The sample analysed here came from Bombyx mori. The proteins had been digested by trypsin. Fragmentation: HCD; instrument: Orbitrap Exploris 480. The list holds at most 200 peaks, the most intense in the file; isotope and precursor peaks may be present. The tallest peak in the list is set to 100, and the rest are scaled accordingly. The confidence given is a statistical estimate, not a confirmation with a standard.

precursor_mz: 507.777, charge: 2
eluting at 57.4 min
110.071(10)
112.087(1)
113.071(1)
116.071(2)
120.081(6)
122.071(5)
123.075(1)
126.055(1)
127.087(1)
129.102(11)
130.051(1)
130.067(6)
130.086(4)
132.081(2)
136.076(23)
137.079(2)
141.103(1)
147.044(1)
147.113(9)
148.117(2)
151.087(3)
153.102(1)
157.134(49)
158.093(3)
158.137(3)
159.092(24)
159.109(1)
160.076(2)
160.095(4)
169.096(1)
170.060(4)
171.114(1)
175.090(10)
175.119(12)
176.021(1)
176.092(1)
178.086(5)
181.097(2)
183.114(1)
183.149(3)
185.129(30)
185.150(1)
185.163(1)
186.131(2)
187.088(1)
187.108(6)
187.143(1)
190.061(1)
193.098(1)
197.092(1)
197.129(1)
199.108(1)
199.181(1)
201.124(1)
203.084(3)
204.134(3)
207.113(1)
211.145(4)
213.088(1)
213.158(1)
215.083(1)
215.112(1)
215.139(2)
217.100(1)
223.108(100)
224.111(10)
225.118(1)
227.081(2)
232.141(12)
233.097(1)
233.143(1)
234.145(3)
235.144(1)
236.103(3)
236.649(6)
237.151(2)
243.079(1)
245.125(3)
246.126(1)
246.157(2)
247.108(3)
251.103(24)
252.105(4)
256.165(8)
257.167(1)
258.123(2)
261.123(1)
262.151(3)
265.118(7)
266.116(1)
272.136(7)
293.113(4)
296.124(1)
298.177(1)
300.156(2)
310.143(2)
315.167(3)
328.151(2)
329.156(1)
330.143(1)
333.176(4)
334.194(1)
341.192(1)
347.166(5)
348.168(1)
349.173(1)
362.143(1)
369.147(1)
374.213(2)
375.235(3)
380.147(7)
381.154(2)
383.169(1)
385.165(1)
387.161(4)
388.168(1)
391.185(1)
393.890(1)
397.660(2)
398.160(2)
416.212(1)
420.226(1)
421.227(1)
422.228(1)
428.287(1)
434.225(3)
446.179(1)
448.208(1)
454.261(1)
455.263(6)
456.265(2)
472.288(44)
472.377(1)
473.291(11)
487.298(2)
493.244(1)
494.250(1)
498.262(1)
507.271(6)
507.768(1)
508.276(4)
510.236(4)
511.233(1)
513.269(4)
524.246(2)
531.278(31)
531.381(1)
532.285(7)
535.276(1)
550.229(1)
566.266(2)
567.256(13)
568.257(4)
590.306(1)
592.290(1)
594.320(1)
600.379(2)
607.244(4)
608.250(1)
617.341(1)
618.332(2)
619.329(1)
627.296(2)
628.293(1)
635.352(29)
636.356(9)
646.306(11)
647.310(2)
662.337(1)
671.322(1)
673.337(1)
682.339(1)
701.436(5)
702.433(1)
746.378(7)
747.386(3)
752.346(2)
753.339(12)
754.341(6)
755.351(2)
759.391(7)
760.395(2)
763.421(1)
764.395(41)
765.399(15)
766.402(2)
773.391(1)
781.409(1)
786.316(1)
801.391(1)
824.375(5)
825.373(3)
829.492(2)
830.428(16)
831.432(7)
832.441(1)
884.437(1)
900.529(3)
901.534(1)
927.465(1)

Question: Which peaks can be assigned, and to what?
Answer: 147.113: y1 +K; 204.134: y2 +G; 333.176: y3 +E; 434.225: y4 +T; 531.278: y5 +P; 646.306: y6 +D; 759.391: y7 +L; 830.428: y8 +A; 185.129: b2 +AL; 256.165: b3 +A; 129.102: y1-H2O; 130.086: y1-NH3; 187.108: y2-NH3; 315.167: y3-H2O; 416.212: y4-H2O; 513.269: y5-H2O; 157.134: a2; 300.156: int(ALD); 310.143: int(PTE-H2O); 328.151: int(PTE); 148.117: y1 13C; 158.137: a2 13C; 186.131: b2 13C; 257.167: b3 13C; 532.285: y5 13C; 647.310: y6 13C; 760.395: y7 13C; 831.432: y8 13C; 832.441: y8 13C2

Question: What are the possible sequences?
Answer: ALALDPTEGK
Assignment confidence: very high
Alternatives: none
Probably co-isolated: SYEYPLSR, charge 2, m/z 507.75; its peaks: 175.119: y1; 251.103: b2; 262.151: y2; 375.235: y3; 380.147: b3; 472.288: y4; 635.352: y5; 764.395: y6; 927.465: y7